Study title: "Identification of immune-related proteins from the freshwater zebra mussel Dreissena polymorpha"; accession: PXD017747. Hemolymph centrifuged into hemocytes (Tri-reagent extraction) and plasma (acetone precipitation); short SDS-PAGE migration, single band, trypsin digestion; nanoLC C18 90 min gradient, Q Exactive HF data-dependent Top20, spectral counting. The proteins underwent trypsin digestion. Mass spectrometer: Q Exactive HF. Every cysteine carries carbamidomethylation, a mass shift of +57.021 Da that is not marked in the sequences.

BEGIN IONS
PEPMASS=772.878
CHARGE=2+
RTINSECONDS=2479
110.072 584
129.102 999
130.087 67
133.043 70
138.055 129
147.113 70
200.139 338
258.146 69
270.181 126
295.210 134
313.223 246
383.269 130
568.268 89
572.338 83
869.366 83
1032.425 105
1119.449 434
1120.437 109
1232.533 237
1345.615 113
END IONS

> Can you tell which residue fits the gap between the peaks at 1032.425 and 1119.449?
The spacing of 87.024 matches serine (S), whose residue mass is 87.032.

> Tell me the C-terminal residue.
Lysine (K)

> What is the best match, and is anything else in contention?
AKLLSYEGDYEEK, probability 99%

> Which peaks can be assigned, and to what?
147.11 = y1, 568.27 = y4, 1032.43 = y8, 1119.45 = y9, 1232.53 = y10, 1345.62 = y11, 200.14 = b2, 313.22 = b3, 129.10 = y1-18, 130.09 = y1-17, 258.15 = y2-18, 295.21 = b3-18

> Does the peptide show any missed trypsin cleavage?
No cut occurred after K2, so the count is 1.